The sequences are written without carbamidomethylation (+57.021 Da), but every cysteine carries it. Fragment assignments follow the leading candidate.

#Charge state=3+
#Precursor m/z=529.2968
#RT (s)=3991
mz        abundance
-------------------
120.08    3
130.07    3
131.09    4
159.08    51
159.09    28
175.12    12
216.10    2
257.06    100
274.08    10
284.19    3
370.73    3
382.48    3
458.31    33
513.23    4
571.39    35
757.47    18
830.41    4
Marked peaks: 175.12 = y(1) +R | 458.31 = y(4) +GLL | 571.39 = y(5) +L | 757.47 = y(6) +W | 216.10 = b(2) +NT | 370.73 = y(6)-NH3++ | 513.23 = b(5)-H2O | 284.19 = internal LGL | 159.09 = imm. W
Best candidate: NTESVGQLWLGLLR, fairly high
Mods: none
Theoretical neutral mass: 1584.8624 Da
Cleavages seen: 5 of 13
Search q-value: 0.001
Protein match: Terminal uridylyltransferase 7 (TUT7, Q5VYS8)
Position in protein: 1230-1243
Measured neutral mass: 1584.869 Da

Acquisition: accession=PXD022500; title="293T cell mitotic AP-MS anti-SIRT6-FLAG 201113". The sample was sourced from Homo sapiens. Conditions of this sample: strain: HEK293T; material: cells; treatment: paclitaxel (mitotic arrest); time: mitosis; medium: DMEM with 10% fetal bovine serum; extract: anti-FLAG immunoprecipitation, in-gel digest. Peptides were produced with trypsin as the protease. Instrument: Q Exactive HF; fragmentation: HCD.